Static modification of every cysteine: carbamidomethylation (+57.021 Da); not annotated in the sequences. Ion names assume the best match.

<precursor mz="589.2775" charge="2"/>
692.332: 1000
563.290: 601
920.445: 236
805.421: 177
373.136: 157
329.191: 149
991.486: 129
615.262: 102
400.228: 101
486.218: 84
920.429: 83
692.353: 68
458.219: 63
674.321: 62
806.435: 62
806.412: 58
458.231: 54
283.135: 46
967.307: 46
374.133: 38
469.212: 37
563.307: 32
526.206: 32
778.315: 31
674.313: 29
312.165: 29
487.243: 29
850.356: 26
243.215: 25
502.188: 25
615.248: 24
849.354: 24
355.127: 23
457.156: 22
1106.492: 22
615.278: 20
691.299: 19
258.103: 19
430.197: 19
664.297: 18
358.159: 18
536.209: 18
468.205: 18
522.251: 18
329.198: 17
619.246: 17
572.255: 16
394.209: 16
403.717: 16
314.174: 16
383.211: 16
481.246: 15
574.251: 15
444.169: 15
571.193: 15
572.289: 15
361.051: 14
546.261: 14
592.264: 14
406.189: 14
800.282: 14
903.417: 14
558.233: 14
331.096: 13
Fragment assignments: y3 +PGR 329.191 | y4 +A 400.228 | y5 +Y 563.290 | y6 +E 692.332 | y7 +I 805.421 | y8 +D 920.445 | y9 +A 991.486 | y10 +D 1106.492 | b4 373.136 | b5 +I 486.218 | b6 +E 615.262 | b7 +Y 778.315 | b8 +A 849.354 | y3-NH3 312.165 | y4-NH3 383.211 | y5-NH3 546.261 | y6-H2O 674.321 | y7-H2O^2 394.209 | y8-NH3 903.417 | y9-H2O^2 487.243 | b4-H2O 355.127 | b5-H2O 468.205 | a5 458.219 | int(DIE) 358.159 | b8 iso1 850.356
Shortlist:
#1 ADADIEYAPGR (99%)
Mods: none
Elemental formula: C50H76N14O19
Monoisotopic mass: 1176.5411 Da
Matched intensity: 75%
Cleavages seen: 8 of 10
Residues the ladder does not order: P9-R11

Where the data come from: Organism(s): Caulobacter vibrioides. Conditions of this sample: material: whole cells (total protein fraction). Proteolysis was carried out with trypsin. Spectra from timsTOF Pro.